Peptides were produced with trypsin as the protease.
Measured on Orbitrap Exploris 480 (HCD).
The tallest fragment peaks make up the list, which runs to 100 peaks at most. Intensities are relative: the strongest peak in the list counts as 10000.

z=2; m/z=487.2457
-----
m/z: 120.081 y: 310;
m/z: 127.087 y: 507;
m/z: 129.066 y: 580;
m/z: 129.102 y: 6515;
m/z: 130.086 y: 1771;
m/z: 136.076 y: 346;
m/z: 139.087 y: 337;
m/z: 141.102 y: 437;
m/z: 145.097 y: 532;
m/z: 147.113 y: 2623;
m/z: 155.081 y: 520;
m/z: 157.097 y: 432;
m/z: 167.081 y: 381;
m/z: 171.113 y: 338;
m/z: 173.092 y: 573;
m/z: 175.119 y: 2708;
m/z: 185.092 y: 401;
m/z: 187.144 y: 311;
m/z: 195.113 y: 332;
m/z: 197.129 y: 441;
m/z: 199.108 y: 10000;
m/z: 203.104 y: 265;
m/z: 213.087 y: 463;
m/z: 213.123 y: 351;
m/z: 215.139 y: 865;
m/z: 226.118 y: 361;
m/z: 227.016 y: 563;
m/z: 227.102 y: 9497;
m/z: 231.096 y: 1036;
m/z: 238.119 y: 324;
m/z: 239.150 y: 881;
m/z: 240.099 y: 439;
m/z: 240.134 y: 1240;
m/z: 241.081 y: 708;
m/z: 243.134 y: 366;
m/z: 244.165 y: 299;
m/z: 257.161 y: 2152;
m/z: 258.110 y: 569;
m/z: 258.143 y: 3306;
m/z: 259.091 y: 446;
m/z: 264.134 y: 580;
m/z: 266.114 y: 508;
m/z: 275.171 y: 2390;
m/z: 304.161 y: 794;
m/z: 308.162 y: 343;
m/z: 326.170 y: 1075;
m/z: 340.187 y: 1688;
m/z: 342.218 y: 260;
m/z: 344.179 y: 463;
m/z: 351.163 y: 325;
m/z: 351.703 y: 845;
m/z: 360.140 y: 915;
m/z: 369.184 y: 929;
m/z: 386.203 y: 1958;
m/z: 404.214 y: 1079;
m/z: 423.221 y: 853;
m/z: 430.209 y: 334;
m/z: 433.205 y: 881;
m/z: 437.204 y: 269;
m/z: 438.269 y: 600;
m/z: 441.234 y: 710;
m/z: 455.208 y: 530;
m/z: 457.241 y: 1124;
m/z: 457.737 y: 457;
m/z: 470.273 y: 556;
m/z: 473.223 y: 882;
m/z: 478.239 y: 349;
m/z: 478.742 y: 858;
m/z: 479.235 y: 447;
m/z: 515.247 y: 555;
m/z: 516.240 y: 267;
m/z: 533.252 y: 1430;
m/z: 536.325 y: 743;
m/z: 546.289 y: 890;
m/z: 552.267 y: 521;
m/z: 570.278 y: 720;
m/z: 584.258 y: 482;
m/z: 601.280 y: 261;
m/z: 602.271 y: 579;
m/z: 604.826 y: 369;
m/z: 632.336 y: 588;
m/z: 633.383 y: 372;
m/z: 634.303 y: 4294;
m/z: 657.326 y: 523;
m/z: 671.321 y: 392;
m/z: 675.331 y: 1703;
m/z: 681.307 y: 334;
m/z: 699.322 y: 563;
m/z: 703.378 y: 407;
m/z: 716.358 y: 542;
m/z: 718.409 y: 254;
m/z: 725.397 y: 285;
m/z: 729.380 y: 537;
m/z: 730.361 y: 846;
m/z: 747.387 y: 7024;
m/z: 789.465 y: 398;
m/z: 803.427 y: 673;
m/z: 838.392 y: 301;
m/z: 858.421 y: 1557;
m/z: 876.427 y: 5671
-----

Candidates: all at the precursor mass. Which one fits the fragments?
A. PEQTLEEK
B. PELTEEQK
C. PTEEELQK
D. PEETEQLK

B, PELTEEQK. How many b and y ions does each candidate match? 4 for A, 12 for B, 5 for C and 4 for D.

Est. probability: 0.99
Peak identities: y(1)-H2O+ (129.102) | y(1)-NH3+ (130.086) | y(1)+ (147.113) | internal-LT-CO (187.144) | internal-LT-H2O (197.129) | a(2)+ (199.108) | internal-TE-CO (203.104) | internal-TE-H2O (213.087) | internal-LT (215.139) | b(2)+ (227.102) | internal-TE (231.096) | internal-EQ-H2O (240.099) | internal-EE-H2O (241.081) | internal-EL (243.134) | y(2)-H2O+ (257.161) | internal-EQ (258.110) | y(2)-NH3+ (258.143) | internal-EE (259.091) | y(2)+ (275.171) | internal-ELT-H2O (326.170) | b(3)+ (340.187) | internal-ELT (344.179) | internal-TEE (360.140) | y(3)-H2O+ (386.203) | y(3)+ (404.214) | b(4)-H2O+ (423.221) | y(7)-NH3++ (430.209) | b(4)+ (441.234) | internal-ELTE (473.223) | precursor-H2O++ (478.239) | y(4)-H2O+ (515.247) | y(4)+ (533.252) | b(5)-H2O+ (552.267) | b(5)+ (570.278) | y(5)+ (634.303) | a(6)+ (671.321) | b(6)-H2O+ (681.307) | b(6)+ (699.322) | y(6)-H2O+ (729.380) | y(6)-NH3+ (730.361) | y(6)+ (747.387) | y(7)-H2O+ (858.421) | y(7)+ (876.427)